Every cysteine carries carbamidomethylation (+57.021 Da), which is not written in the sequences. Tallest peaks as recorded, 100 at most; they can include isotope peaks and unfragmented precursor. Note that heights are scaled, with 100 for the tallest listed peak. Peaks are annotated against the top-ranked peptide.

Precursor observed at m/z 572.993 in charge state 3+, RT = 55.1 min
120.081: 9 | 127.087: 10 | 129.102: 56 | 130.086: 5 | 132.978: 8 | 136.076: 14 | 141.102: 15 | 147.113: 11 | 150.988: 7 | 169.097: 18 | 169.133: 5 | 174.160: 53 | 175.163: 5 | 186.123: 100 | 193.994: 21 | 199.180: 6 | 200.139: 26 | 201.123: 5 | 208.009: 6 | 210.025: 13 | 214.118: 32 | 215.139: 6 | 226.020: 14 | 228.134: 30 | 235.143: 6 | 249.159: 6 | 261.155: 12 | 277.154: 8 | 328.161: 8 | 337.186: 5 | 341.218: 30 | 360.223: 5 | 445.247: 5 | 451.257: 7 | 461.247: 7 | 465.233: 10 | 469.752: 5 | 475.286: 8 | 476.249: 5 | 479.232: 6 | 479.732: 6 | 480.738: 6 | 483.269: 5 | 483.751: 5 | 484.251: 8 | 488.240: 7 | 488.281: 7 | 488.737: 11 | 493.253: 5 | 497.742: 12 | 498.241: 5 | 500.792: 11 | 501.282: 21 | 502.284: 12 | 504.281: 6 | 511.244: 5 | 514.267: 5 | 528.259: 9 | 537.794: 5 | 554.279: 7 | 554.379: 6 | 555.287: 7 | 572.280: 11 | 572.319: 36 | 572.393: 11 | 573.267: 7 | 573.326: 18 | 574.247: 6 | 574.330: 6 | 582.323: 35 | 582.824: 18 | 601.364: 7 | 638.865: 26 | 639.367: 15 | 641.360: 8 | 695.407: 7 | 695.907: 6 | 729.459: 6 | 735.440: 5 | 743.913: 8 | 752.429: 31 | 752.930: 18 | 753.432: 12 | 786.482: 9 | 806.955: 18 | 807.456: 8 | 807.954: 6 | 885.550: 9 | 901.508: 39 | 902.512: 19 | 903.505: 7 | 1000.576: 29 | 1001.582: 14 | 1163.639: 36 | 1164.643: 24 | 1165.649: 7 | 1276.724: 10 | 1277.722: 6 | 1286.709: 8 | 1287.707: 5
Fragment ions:
ion	m/z
y1	147.11
y2	261.16
y3	360.22
y4	488.28
y5	601.36
y6	729.46
y8	901.51
y8++	451.26
y9	1000.58
y9++	500.79
y10	1163.64
y10++	582.32
y11	1276.72
y11++	638.87
y12++	695.41
y13++	752.43
b2	214.12
b3	328.16
y1-H2O	129.10
y1-NH3	130.09
y13-NH3++	743.91
a2	186.12
NLI internal	341.22
NLIY internal	504.28
imm(Y)	136.08
y10++ iso1	582.82
y11++ iso1	639.37
y12++ iso1	695.91
y13++ iso1	752.93
y13++ iso2	753.43
y8 iso1	902.51
y9 iso1	1001.58
y10 iso1	1164.64
y10 iso2	1165.65
y11 iso1	1277.72
Top hit: NVNLIYVGDKLQVNK [99%]
Elemental formula: C77H129N21O23 | Matched intensity: 51% | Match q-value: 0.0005 | Precursor neutral mass: 1715.957 Da | Order not shown by the fragments: N1-V2, G8-D9

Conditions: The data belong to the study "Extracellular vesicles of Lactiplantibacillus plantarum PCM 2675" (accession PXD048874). Proteins carried in extracellular vesicles of the probiotic Lactiplantibacillus plantarum PCM 2675 were identified by shotgun proteomics. Vesicles were isolated from cells grown on MRS agar, and two biological replicates were analysed; there is no comparison group in this dataset. The sample: organism: Lactiplantibacillus plantarum; strain: PCM 2675; material: extracellular vesicles; medium: MRS agar. Enzyme: trypsin. MS used: Q Exactive HF.